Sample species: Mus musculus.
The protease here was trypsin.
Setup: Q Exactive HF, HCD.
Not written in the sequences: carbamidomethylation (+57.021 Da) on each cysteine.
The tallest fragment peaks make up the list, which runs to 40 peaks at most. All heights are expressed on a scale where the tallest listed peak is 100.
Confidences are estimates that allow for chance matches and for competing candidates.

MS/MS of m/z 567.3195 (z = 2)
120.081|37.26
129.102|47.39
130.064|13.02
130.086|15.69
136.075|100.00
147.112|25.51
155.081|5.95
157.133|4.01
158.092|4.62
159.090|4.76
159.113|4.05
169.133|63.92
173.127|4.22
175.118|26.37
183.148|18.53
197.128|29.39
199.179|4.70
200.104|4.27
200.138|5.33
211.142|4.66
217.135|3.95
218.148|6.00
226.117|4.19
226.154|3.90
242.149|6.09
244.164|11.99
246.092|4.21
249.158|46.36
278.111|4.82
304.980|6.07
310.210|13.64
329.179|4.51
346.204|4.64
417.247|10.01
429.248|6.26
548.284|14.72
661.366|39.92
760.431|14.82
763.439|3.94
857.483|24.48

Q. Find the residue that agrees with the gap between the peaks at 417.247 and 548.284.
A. A residue mass of 131.040, that of methionine (M), matches the observed gap of 131.037.

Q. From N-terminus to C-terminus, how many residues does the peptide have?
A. Peptide length = 10 residues.

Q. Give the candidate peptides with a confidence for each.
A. YIPVLMAQAK (99%)

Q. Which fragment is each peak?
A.
136.075	imm Y
169.133	int. PV-28
129.102	y1-18
249.158	a2
661.366	y6
197.128	int. PV
147.112	y1
857.483	y8
183.148	int. IP-28
130.086	y1-17
760.431	y7
548.284	y5
310.210	int. IPV
417.247	y4
429.248	y8^2+
218.148	y2
200.138	y2-18
211.142	int. IP
346.204	y3
329.179	y3-17
200.104	int. AQ